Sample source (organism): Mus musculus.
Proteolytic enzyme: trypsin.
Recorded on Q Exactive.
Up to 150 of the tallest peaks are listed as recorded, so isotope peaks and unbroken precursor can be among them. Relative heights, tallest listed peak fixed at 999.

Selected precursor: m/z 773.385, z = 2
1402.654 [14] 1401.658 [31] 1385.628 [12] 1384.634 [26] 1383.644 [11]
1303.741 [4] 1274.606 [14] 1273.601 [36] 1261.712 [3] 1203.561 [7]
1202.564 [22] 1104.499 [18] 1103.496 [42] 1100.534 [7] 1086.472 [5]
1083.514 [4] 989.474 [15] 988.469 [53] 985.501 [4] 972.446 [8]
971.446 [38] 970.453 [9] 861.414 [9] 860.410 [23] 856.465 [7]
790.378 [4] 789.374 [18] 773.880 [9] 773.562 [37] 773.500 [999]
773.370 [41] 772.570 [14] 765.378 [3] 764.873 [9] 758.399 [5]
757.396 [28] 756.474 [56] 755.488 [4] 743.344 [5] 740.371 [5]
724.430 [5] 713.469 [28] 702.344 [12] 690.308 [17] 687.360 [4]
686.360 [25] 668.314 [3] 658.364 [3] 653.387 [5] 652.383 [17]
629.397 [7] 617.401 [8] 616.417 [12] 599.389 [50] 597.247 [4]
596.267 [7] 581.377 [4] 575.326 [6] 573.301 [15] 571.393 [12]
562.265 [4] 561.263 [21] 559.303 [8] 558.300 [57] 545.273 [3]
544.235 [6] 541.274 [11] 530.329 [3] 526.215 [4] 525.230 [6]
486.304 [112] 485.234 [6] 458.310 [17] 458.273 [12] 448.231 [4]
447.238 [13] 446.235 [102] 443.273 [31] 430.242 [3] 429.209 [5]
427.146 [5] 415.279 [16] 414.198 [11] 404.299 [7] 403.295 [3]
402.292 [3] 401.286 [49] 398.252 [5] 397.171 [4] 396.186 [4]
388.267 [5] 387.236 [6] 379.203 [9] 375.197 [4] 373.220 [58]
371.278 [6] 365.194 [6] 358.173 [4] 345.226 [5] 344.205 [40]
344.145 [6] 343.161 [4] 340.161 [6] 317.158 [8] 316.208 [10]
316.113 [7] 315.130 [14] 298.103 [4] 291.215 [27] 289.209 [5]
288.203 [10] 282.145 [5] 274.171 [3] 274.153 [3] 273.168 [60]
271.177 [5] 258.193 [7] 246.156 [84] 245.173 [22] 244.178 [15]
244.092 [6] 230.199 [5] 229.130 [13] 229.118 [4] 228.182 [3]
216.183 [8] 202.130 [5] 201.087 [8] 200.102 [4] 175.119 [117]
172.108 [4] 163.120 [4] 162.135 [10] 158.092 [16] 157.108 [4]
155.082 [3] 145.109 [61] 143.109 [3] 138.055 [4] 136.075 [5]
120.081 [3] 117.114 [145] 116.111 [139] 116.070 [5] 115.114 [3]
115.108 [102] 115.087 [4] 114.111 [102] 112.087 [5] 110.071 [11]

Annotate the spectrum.
175.119	y1 +R
246.156	y2 +A
375.197	y3 +E
446.235	y4 +A
561.263	y5 +D
690.308	y6 +E
789.374	y7 +V
860.410	y8 +A
988.469	y9 +Q
1103.496	y10 +D
1202.564	y11 +V
1273.601	y12 +A
273.168	b1 +[iTRAQ4plex]-Q
344.205	b2 +A
443.273	b3 +V
558.300	b4 +D
686.360	b5 +Q
757.396	b6 +A
856.465	b7 +V
985.501	b8 +E
1100.534	b9 +D
157.108	y1-H2O
158.092	y1-NH3
229.130	y2-NH3
358.173	y3-NH3
429.209	y4-NH3
544.235	y5-NH3
970.453	y9-H2O
971.446	y9-NH3
1086.472	y10-NH3
541.274	b4-NH3
740.371	b6-NH3
1083.514	b9-NH3
245.173	a1
316.208	a2
415.279	a3
658.364	a5
764.873	parent-NH3++
172.108	QA-CO internal
200.102	QA internal
201.087	AE internal
229.118	VE internal
244.092	DQ internal
298.103	EDA-H2O internal
315.130	DQA internal
316.113	EDA internal
343.161	VDQ internal
344.145	VED internal
414.198	AVDQ internal
112.087	Imm-R-NH3
145.109	intact tag
114.111	reporter
115.108	reporter
115.114	reporter
116.111	reporter
117.114	reporter
274.171	b1 iso1
447.238	y4 iso1
559.303	b4 iso1
562.265	y5 iso1
687.360	b5 iso1
758.399	b6 iso1
765.378	parent-NH3++ iso1
790.378	y7 iso1
861.414	y8 iso1
972.446	y9-NH3 iso1
989.474	y9 iso1
1104.499	y10 iso1
1203.561	y11 iso1
1274.606	y12 iso1

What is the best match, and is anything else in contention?
[iTRAQ4plex]-QAVDQAVEDAEAR, almost certain

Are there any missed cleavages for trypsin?
Zero.

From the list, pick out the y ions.
y1, y2, y3, y4, y5, y6, y7, y8, y9, y10, y11 and y12.

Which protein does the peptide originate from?
Uncharacterized protein C6orf163 homolog (Gm136, Q3V037), residues 88 to 100.